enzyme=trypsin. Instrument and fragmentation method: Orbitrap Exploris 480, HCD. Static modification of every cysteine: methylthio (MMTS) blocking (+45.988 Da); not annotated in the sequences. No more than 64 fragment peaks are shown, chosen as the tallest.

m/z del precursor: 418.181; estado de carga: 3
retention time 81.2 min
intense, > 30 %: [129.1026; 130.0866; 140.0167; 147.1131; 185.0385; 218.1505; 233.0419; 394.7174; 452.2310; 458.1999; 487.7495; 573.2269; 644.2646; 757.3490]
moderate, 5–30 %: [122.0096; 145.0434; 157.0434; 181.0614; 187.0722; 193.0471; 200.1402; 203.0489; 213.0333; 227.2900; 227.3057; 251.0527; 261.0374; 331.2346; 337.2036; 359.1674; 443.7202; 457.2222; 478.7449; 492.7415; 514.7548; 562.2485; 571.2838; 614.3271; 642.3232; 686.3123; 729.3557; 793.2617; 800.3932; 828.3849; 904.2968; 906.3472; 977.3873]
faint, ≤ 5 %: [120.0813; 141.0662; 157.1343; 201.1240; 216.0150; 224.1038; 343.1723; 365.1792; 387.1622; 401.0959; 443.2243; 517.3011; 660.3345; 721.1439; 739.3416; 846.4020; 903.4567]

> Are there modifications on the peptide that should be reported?
No, none.

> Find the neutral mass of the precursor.
It is 1251.521 Da, since (m/z − 1.00728) × 3 gives that value.

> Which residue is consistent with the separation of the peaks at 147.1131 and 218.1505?
The distance between the peaks is 71.0374, which fits the residue mass of alanine (A), 71.0371.

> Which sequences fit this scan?
#1 ECADDRADLAK	0.99

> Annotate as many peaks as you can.
y1-18 = 129.1026 | y1-17 = 130.0866 | y1 = 147.1131 | internal-AD = 187.0722 | y2-18 = 200.1402 | y2-17 = 201.1240 | y2 = 218.1505 | a2 = 251.0527 | b2-18 = 261.0374 | y3 = 331.2346 | y6^2 = 337.2036 | internal-DRA = 343.1723 | internal-DDR = 387.1622 | y7^2 = 394.7174 | y8-18^2 = 443.2243 | y8-17^2 = 443.7202 | y8^2 = 452.2310 | internal-ADDR = 458.1999 | y9-18^2 = 478.7449 | y9^2 = 487.7495 | y5 = 517.3011 | y10^2 = 562.2485 | y8 = 903.4567 | b8-18 = 904.2968